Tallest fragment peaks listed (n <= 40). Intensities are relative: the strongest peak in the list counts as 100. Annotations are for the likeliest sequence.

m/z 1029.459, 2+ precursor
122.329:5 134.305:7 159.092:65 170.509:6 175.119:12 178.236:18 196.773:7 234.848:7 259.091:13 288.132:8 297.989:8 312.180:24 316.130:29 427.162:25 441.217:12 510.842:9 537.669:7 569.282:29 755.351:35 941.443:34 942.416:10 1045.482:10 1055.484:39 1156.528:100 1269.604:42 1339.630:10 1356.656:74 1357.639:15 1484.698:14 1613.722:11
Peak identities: 175.119 (y1 +R) | 312.180 (y2 +H) | 441.217 (y3 +E) | 569.282 (y4 +Q) | 755.351 (y5 +W) | 941.443 (y6 +W) | 1055.484 (y7 +N) | 1156.528 (y8 +T) | 1269.604 (y9 +I) | 1356.656 (y10 +S) | 1484.698 (y11 +Q) | 1613.722 (y12 +E) | 259.091 (b2 +EE) | 942.416 (b14²⁺) | 1339.630 (y10-NH3) | 427.162 (b3-H2O) | 288.132 (int(EW-CO)) | 316.130 (int(EW)) | 159.092 (Imm-W)
Peptide: EEWEQSITNWWQEHR
Reliability: 99%
PTMs: none
Bond coverage: 13 of 14
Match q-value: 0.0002
Neutral mass: 2056.903 Da

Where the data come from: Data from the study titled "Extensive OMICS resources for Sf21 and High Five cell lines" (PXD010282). Species in the dataset: Spodoptera frugiperda and Trichoplusia ni. The sample: strain: High Five; material: cells; extract: tryptic peptides, high pH reversed-phase prefractionated; method: MaxQuant Andromeda peak list, HCD FTMS. Protease for the digest: trypsin. Processing: isotope clusters collapsed and converted to charge 1; other peaks left as measured.